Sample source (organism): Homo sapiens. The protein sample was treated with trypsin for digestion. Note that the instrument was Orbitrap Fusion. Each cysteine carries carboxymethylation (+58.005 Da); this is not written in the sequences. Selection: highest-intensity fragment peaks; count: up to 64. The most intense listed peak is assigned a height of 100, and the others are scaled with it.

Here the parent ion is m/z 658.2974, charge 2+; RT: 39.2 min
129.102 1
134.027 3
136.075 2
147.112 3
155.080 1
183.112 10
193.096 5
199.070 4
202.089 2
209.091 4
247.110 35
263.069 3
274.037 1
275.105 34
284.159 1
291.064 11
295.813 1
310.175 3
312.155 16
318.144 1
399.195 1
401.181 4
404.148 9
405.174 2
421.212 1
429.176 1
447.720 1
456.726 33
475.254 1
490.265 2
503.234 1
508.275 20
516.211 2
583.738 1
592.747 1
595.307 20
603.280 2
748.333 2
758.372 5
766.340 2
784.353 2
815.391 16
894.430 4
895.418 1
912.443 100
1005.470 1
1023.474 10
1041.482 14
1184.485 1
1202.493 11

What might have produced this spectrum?
ICEPGYSPTYK (confidence 0.99)

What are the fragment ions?
y1-H2O 129.102, Y immonium 136.075, y1 147.112, PG internal 155.080, a2 247.110, CE-CO internal 263.069, b2 275.105, CE internal 291.064, y2 310.175, PGY internal 318.144, y7-H2O++ 399.195, b3 404.148, PGYS internal 405.174, y8-H2O++ 447.720, y8++ 456.726, y4-H2O 490.265, y4 508.275, y10-H2O++ 592.747, y5 595.307, PGYSPT internal 603.280, y6 758.372, y7 815.391, y8-H2O 894.430, y8-NH3 895.418, y8 912.443, y9-H2O 1023.474, y9 1041.482, y10-H2O 1184.485, y10 1202.493

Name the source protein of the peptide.
Cathepsin B (CTSB, P07858), residues 210 to 220.

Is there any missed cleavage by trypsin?
Zero.

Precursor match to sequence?
The mass error is 0.0 ppm, as the calculated m/z is 658.2974.

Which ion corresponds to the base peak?
The identity of the m/z 912.443 peak is y8: the last 8 residues (PGYSPTYK), charge 1+.